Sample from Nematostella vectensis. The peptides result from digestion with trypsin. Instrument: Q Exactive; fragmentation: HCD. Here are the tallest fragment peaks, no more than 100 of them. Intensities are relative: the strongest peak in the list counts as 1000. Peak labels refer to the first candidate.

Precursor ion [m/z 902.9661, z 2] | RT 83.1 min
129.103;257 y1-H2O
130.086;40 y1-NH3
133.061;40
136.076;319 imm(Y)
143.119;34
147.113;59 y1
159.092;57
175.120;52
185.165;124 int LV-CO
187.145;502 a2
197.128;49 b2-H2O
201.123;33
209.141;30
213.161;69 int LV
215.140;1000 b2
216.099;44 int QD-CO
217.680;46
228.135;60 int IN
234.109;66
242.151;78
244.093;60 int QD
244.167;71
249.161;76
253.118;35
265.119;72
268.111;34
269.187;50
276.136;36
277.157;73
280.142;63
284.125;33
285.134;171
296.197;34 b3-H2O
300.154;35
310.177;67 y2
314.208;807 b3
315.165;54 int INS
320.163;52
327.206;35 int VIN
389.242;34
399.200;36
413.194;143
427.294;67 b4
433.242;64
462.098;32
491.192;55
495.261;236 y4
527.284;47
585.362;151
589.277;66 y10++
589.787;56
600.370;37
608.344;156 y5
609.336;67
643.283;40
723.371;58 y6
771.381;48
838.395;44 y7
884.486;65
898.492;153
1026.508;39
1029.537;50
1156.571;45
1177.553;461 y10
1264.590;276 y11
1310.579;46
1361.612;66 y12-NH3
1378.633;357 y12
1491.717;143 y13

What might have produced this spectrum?
TLVINSPNQDDIGQYK
P(correct): 99%